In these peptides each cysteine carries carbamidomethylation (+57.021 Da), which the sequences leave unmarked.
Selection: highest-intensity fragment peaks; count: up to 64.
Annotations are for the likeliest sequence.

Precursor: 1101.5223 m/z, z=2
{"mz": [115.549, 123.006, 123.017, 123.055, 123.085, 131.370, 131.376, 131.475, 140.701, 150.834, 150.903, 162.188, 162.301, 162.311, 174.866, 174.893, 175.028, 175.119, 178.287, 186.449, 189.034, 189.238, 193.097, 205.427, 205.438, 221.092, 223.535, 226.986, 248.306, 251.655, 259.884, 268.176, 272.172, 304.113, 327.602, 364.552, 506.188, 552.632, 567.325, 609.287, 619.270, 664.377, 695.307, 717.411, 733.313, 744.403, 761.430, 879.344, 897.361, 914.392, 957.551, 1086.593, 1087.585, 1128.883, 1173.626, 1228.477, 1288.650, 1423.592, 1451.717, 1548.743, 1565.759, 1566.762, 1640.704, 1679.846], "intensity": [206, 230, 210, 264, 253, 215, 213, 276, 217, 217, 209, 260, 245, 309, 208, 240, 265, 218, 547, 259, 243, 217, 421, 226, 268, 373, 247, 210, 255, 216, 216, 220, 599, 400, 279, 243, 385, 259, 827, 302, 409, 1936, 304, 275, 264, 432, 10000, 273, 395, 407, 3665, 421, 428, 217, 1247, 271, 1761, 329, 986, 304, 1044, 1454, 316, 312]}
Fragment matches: y(1) 175.12, a(2) 193.10, b(2) 221.09, y(2) 272.17, int. TSD 304.11, b(5)-18 506.19, y(5) 567.33, b(6)-18 619.27, y(6) 664.38, b(7)-18 733.31, y(7)-17 744.40, y(7) 761.43, b(8)-17 897.36, b(8) 914.39, y(9) 957.55, y(10) 1086.59, y(11) 1173.63, y(12) 1288.65, b(13)-18 1423.59, y(13) 1451.72, y(14)-17 1548.74, y(14) 1565.76, y(14) 13C 1566.76
Proposed peptides:
* GYTSDLNYDSEPVPPPPTPR: confident
Mass error: +1.1 ppm
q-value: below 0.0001
Species: Homo sapiens
Precursor neutral mass: 2201.030 Da
Residues the ladder does not order: G1-Y2, T3-L6, P12-V13, P16-T18

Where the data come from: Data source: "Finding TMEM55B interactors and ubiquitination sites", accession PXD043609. Source species: Homo sapiens. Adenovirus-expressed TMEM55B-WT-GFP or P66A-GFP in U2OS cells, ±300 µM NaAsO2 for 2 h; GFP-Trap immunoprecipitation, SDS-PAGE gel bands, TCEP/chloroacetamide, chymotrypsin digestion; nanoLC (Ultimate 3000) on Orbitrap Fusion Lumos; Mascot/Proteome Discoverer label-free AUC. Conditions of this sample: strain: U2OS; material: cells; genotype: overexpression of TMEM55B-GFP; extract: GFP immunoprecipitation, gel bands. Acquisition details: instrument Orbitrap Fusion Lumos, fragmentation HCD.